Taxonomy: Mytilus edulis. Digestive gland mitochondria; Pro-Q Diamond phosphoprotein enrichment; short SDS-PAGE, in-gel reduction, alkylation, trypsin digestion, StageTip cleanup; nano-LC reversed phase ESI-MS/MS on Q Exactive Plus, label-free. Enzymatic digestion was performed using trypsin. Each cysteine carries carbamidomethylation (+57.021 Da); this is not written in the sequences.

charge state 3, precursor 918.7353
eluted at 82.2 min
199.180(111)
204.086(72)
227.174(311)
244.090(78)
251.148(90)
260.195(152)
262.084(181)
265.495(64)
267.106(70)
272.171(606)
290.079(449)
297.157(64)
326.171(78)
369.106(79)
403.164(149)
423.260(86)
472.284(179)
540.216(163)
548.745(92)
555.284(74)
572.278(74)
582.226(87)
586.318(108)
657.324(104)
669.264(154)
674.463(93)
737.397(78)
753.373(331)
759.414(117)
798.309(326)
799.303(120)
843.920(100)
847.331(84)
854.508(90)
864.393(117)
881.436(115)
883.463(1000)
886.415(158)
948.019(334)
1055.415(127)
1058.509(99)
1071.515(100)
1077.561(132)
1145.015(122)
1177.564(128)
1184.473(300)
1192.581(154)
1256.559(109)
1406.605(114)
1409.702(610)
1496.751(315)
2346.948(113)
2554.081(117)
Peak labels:
y2 260.195
y3 423.260
y6 753.373
y7 881.436
y10 1256.559
b2 290.079
b3 403.164
b4 540.216
b5 669.264
b6 798.309
b8 1055.415
b9 1184.473
y7-NH3 864.393
y10-CH4SO 1192.581
a2 262.084
HEEW internal 582.226
Shortlist:
1. CEIHEEWAEGKEDM(ox)LQSQDYLK (secure)
Formula: C117H176N30O43S2
Precursor mass error: -3.9 ppm
Bond coverage: 12 of 21
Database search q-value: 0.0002
Protein: F-actin cross-linking protein (MEDL_7186, A0A8S3Q5J1)
Protein positions: 400-421
Precursor neutral mass: 2753.184 Da